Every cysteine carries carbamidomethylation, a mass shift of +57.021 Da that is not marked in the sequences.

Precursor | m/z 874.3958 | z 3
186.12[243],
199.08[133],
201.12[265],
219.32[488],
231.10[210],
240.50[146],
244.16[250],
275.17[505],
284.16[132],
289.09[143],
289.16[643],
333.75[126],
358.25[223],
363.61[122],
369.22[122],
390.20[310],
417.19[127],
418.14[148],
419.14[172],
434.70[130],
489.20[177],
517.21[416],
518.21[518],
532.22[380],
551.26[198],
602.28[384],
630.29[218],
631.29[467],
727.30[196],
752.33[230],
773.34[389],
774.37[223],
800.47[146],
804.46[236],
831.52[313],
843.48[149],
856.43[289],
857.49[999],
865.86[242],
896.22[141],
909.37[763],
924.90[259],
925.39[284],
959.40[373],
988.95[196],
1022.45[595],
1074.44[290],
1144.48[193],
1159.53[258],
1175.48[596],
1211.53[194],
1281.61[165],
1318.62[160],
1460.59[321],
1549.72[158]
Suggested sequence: LSTDDLKTEEEGKTDGEGNPDDGAK
ID confidence: secure
Modifications: none | Chemical formula: C105H169N29O49 | Monoisotopic mass: 2620.1624 Da | Precursor error: +1.2 ppm | Share of listed intensity explained: 37% | Cleavages seen: 14 of 24 | From protein: Sodium channel regulatory subunit beta-2 (SCN2B, O60939) | Protein positions: 191-215 | Taxon: Homo sapiens | Neutral mass: 2620.166 Da
Assignments:
201.12,b(2)
275.17,y(3)
284.16,b(3)-18
390.20,y(4)
417.19,b(4)
419.14,int STDD
532.22,b(5)
602.28,y(6)
631.29,b(11)^2+
773.34,y(8)
774.37,b(14)^2+
856.43,b(8)-18
865.86,y(17)-17^2+
924.90,y(18)^2+
959.40,y(10)
988.95,y(19)^2+
1074.44,y(11)
1175.48,y(12)
1318.62,b(12)

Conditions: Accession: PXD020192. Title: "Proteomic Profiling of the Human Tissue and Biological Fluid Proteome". Sample species: Homo sapiens. Sample details: material: frontal cortex; clinical group: normal. The proteins had been digested by trypsin. Instrument and fragmentation method: Q Exactive HF, HCD.